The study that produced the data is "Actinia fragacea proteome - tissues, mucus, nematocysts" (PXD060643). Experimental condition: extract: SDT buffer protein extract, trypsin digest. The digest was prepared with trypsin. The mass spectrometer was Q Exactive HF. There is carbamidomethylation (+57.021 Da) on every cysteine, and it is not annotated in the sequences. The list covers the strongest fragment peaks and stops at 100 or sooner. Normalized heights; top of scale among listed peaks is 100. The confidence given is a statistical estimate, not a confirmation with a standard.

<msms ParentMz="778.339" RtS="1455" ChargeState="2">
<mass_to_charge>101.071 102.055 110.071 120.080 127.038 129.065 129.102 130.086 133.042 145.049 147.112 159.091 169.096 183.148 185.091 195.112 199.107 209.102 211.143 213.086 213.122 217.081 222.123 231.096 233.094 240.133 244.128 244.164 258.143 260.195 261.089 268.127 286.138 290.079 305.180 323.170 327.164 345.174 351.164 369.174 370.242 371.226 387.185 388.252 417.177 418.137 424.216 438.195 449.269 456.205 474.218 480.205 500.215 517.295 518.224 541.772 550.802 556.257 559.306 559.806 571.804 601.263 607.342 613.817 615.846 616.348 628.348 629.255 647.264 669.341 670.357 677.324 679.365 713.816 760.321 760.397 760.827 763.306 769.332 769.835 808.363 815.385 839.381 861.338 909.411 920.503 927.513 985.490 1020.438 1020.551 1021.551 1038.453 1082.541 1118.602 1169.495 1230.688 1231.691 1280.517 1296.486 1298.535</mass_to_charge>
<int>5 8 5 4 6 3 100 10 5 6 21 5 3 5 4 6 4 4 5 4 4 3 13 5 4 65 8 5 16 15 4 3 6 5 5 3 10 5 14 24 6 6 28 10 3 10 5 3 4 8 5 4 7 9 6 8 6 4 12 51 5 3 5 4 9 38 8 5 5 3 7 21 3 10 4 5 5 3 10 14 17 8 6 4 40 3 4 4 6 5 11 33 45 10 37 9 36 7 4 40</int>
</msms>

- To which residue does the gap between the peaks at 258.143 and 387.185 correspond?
  Delta = 129.042; match: glutamate (E) (residue mass 129.043).

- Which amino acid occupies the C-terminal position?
  Lysine, i.e. K.

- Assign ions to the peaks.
  y1-H2O 129.102
b2-H2O 240.133
y7 909.411
y10 1298.535
y9 1169.495
y8 1038.453
b3 387.185
b3-H2O 369.174
y5 677.324
y1 147.112
y6 808.363
b2 258.143
y2 260.195
precursor-H2O++ isotope 769.835
precursor-H2O++ 769.332
y3 388.252
y1-NH3 130.086
internal CEQ 418.137
y11++ 713.816
y4 517.295
a1 102.055
y10-H2O 1280.517
b4-H2O 500.215
y3-NH3 371.226
y8-H2O 1020.438
b4 518.224
y3-H2O 370.242
b5-H2O 629.255
imm(Q) 101.071
imm(C(cam)) 133.042
b5 647.264
internal CE 290.079
internal ET 231.096
internal ET-H2O 213.086
internal TM 233.094
b7-H2O 861.338
internal EM 261.089
b10 1296.486

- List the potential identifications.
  {"EKEMETMCEQLK": "probable"}
Probable co-eluting peptide: SGVTEPAVNAEQEPK (2+, m/z 778.38): b3 244.128, y2 244.164, b4 345.174, b5 474.218, y7 815.385, y9 985.490, y10 1082.541